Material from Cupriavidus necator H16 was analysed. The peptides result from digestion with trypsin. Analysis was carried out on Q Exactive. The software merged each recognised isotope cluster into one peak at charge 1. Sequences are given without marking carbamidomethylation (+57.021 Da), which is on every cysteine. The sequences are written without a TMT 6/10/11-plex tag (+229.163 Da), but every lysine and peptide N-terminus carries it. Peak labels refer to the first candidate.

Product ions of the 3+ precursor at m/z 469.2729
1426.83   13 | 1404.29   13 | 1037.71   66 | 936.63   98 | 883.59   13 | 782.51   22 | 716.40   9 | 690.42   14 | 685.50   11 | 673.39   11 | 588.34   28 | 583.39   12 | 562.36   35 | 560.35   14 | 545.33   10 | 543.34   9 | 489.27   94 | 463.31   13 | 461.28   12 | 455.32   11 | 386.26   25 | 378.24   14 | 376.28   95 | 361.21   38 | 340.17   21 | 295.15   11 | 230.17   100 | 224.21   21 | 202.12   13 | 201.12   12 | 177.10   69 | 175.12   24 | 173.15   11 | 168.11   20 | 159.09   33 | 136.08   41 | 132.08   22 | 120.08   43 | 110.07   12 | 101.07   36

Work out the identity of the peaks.
376.28 = y1 +K, 562.36 = y2 +W, 690.42 = y3 +Q, 361.21 = b1 +M, 489.27 = b2 +Q, 588.34 = b3 +V, 716.40 = b4 +Q, 545.33 = y2-NH3, 673.39 = y3-NH3, 461.28 = a2, 560.35 = a3, 101.07 = Imm-Q, 159.09 = Imm-W, 230.17 = intact tag

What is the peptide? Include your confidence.
  MQVQQWK: secure

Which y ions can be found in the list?
y1, y2 and y3.

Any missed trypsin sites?
No.

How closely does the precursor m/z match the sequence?
Theory gives m/z 469.2724; the error is then +1.1 ppm.

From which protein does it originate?
Hypothetical membrane associated protein (H16_A0407, Q0KEL4), residues 50 to 56.